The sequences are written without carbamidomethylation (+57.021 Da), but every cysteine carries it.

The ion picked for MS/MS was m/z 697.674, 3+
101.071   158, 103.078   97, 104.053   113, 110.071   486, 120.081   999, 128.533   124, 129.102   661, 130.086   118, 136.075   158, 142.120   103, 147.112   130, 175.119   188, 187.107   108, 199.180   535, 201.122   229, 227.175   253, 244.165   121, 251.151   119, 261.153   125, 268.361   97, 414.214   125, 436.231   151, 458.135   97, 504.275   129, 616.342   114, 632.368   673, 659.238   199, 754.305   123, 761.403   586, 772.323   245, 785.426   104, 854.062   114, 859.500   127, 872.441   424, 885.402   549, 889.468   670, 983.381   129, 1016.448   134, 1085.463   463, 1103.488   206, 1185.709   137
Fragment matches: y1 +K (147.112), y5 (632.368), y6 +E (761.403), y7 +Q (889.468), y13 2+ (785.426), b5 (659.238), b6 +L (772.323), b7 +L (885.402), b8 +M (1016.448), b9 +S (1103.488), y1-H2O (129.102), y1-NH3 (130.086), y7-NH3 (872.441), y7-H2O 2+ (436.231), b6-H2O (754.305), b9-H2O (1085.463), internal SV (187.107), internal LL-CO (199.180), internal SL (201.122), internal LL (227.175), internal HL (251.151), internal YHL (414.214), immonium Q (101.071), immonium M (104.053), immonium H (110.071), immonium Y (136.075)
Putative peptide: (ac)-DSNYHLLMSVQESLERK (0.50); something else (0.50)
Measured neutral mass: 2090.000 Da

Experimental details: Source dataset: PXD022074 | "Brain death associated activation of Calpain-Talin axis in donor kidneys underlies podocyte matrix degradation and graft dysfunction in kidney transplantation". Sample organism: Homo sapiens. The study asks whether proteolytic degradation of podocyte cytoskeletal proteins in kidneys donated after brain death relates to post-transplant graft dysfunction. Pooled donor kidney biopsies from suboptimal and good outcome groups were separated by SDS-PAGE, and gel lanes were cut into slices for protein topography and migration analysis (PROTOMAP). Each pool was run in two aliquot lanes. The proteins underwent trypsin digestion. Measured on Q Exactive HF.